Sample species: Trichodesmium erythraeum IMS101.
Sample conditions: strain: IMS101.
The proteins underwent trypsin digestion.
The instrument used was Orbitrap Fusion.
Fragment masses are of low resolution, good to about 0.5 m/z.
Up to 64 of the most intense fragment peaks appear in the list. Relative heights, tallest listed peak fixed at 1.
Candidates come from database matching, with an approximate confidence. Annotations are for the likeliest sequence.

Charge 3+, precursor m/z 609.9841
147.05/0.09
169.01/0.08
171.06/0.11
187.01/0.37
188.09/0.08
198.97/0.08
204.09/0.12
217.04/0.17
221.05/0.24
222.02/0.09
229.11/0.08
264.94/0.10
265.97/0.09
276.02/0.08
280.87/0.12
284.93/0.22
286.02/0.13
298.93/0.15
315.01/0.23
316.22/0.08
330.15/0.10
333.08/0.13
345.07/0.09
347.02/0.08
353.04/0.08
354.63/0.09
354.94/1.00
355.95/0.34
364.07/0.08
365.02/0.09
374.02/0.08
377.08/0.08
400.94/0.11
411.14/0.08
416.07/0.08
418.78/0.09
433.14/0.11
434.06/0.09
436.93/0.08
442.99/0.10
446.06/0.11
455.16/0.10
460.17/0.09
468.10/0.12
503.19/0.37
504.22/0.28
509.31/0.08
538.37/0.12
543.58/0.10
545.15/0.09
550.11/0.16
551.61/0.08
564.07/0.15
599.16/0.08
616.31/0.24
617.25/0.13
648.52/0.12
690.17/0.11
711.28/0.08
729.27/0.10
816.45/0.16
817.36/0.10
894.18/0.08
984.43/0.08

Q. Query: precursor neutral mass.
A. In daltons, 1826.930, from (m/z − 1.00728) × 3.

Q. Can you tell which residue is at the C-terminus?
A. That is lysine (K).

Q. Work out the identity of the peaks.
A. 147.05 [y_1]; 204.09 [y_2]; 333.08 [y_3]; 446.06 [y_4]; 503.19 [y_5]; 616.31 [y_6]; 729.27 [y_7]; 816.45 [y_8]; 433.14 [b_8^2]; 550.11 [b_10^2]; 187.01 [a_2]; 984.43 [a_9]; 617.25 [y_6 iso1]; 817.36 [y_8 iso1]

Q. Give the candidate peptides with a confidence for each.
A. DVSSEYAIFSLIGIEGK [99%]